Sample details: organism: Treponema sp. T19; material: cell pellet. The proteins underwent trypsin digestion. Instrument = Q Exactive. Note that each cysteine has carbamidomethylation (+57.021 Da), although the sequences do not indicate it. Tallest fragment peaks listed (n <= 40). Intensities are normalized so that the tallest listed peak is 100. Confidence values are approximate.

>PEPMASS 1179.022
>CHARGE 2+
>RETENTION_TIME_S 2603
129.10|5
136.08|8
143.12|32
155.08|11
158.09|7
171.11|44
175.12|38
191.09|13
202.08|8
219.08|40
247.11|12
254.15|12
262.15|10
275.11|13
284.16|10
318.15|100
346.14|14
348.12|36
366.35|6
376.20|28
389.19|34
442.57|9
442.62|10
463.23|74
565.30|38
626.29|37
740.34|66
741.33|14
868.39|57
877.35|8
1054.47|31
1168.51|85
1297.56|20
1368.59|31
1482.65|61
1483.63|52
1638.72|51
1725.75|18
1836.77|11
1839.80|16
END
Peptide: AVM(ox)AENSGVNAENWQNYSGGSR
ID confidence: high, 99%
Modified residues: oxidation on M3 | Elemental formula: C96H145N31O37S | Monoisotopic mass: 2356.0138 Da | Matched intensity: 83% | Backbone bonds with an ion: 18 of 21 | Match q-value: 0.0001 | Neutral mass: 2356.029 Da | Residues whose order the peaks leave open: A1-V2, G8-V9
Explained peaks:
mz,ion
318.15,b3
1168.51,y10
463.23,y5
740.34,y7
1482.65,y13
868.39,y8
1638.72,y15
171.11,b2
219.08,int. M(ox)A
175.12,y1
626.29,y6
348.12,int. M(ox)AE
389.19,b4
143.12,a2
1368.59,y12
1054.47,y9
376.20,y4
1297.56,y11
1725.75,y16
1839.80,y17
191.09,int. M(ox)A-CO
247.11,int. VM(ox)
254.15,b3-CH4SO
262.15,y2
136.08,immonium Y
202.08,int. NS
158.09,y1-NH3